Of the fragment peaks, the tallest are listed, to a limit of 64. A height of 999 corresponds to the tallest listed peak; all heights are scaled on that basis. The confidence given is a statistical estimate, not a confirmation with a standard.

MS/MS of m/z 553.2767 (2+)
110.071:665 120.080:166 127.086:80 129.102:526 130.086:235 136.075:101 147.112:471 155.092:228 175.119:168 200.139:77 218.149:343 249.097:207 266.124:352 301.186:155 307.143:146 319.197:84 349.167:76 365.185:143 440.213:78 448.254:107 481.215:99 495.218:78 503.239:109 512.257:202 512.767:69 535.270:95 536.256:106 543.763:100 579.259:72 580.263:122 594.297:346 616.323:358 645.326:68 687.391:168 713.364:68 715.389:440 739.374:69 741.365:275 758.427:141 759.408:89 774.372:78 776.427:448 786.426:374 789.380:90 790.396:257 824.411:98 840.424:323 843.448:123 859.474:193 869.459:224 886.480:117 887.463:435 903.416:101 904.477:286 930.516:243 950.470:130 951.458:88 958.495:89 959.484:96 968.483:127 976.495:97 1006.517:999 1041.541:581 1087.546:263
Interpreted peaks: 147.112 = y1, 218.149 = y2, 365.185 = y3, 512.257 = y4, 739.374 = y6, 840.424 = y7, 968.483 = y8, 266.124 = b2, 481.215 = b4, 594.297 = b5, 741.365 = b6, 129.102 = y1-H2O, 130.086 = y1-NH3, 200.139 = y2-H2O, 301.186 = y3-CH4SO, 448.254 = y4-CH4SO, 776.427 = y7-CH4SO, 950.470 = y8-H2O, 951.458 = y8-NH3, 249.097 = b2-NH3, 110.071 = H immonium, 120.080 = F immonium
Likeliest peptide: HQTNLFM[Oxidation]AK
Est. probability: 0.99
Calculated monoisotopic mass: 1104.5386 Da; Cleavages seen: 8 of 8; Neutral mass: 1104.539 Da
Probable co-eluting peptide: RMNTLVATAK [z=2] - 319.197 = y3, 503.239 = b4, 616.323 = b5, 715.389 = b6, 786.426 = b7

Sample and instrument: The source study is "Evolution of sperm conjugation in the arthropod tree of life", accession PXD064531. Recorded for this sample: organism: Cuerna striata; material: spermatostyles (pooled from several males); extract: SDS-PAGE gel slice, in-gel tryptic digest; fraction: gel slice 3. Proteins were cut into peptides with trypsin. Instrument of acquisition: Orbitrap Fusion Lumos.